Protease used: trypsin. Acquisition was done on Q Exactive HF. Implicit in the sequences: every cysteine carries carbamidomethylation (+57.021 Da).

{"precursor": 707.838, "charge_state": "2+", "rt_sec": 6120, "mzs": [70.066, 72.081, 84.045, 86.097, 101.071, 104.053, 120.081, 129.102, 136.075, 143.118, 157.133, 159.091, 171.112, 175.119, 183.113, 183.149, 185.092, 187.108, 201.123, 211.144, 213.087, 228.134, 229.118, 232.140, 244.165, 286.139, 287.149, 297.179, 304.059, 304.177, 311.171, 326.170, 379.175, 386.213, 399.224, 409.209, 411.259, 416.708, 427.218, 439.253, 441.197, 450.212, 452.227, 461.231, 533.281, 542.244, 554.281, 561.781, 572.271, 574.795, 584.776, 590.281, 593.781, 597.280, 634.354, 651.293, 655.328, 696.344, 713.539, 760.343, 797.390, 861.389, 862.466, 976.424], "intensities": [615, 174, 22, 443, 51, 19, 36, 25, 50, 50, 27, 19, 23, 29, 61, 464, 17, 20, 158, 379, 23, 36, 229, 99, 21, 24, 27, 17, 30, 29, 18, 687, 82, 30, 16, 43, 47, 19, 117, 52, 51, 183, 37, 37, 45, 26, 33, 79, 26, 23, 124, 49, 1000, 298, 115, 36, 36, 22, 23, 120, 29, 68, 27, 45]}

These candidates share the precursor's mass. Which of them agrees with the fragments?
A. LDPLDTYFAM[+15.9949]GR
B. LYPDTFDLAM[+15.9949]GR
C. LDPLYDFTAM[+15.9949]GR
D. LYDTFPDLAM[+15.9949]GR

The answer is LDPLDTYFAM[+15.9949]GR, option A.

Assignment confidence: 99%
Identified fragments: {"imm(P)": 70.066, "imm(L/I)": 86.097, "imm(M)": 104.053, "imm(F)": 120.081, "imm(Y)": 136.075, "y1": 175.119, "int(PL-CO)": 183.149, "int(DP-CO)": 185.092, "a2": 201.123, "int(PL)": 211.144, "int(DP)": 213.087, "b2": 229.118, "y2": 232.140, "b3": 326.170, "y3": 379.175, "y4-CH4SO": 386.213, "a4": 411.259, "int(PLDT)": 427.218, "b4": 439.253, "int(DPLD)": 441.197, "y4": 450.212, "y5-CH4SO": 533.281, "b5": 554.281, "y10-CH4SO^2+": 561.781, "y10-H2O^2+": 584.776, "int(PLDTY)": 590.281, "y10^2+": 593.781, "y5": 597.280, "y11^2+": 651.293, "b6": 655.328, "y6-CH4SO": 696.344, "y6": 760.343, "y7-CH4SO": 797.390, "y7": 861.389, "y8": 976.424}